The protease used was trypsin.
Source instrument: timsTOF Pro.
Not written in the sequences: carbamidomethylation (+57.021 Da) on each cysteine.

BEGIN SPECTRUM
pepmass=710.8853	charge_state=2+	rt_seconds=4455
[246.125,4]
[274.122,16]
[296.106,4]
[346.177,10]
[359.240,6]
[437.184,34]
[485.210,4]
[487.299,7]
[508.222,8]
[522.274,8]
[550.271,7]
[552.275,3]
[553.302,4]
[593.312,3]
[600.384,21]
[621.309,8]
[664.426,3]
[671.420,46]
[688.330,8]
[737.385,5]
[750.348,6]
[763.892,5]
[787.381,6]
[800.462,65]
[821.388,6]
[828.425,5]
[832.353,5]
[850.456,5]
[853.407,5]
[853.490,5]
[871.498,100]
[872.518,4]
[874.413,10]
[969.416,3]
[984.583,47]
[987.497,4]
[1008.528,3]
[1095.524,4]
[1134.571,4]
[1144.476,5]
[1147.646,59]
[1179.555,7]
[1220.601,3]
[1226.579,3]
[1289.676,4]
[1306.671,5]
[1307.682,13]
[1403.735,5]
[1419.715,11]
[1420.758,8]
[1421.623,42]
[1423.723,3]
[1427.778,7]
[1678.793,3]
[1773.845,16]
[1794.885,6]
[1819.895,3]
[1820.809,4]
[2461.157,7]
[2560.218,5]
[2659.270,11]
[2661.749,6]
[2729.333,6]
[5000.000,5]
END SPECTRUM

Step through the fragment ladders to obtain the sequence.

The 2+ precursor at m/z 710.8853 corresponds to a neutral mass of 1419.756 Da.

y ions, from the C-terminus, starting at water plus a proton (19.018):
y(n) 359.240: +340.222 = residues not identified by this step
y(n) 487.299: +128.059 = Q
y(n) 600.384: +113.085 = L/I
y(n) 671.420: +71.036 = A
y(n) 800.462: +129.042 = E
y(n) 871.498: +71.036 = A
y(n) 984.583: +113.085 = L/I
y(n) 1147.646: +163.063 = Y
y(n) 1307.682: +160.036 = C(+57.02)
Taking the last y ion from MH+ leaves 113.08 = L/I

b ions: N-terminus first, starting mass one proton (1.007):
b2 274.122: +273.115 = a mass that would fit C(+57.02) + L/I, or S + W
b3 437.184: +163.062 = Y
b4 550.271: +113.087 = L/I
b5 621.309: +71.038 = A
b6 750.348: +129.039 = E
b7 821.388: +71.040 = A

Sequence with mass gaps: LCYLAEALQ[340.222]. L is written for L/I.

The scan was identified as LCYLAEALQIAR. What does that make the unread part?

340.222: IAR, 340.222 by calculation
The whole peptide comes to 1419.754 Da, against 1419.756 measured.

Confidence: confident
Peak assignments:
* 246.13 = a2
* 274.12 = b2
* 359.24 = y3
* 437.18 = b3
* 487.30 = y4
* 508.22 = CYLA internal
* 522.27 = a4
* 550.27 = b4
* 593.31 = a5
* 600.38 = y5
* 621.31 = b5
* 671.42 = y6
* 750.35 = b6
* 800.46 = y7
* 821.39 = b7
* 853.49 = y8-18
* 871.50 = y8
* 984.58 = y9
* 1147.65 = y10
* 1289.68 = y11-18
* 1307.68 = y11
* 1420.76 = precursor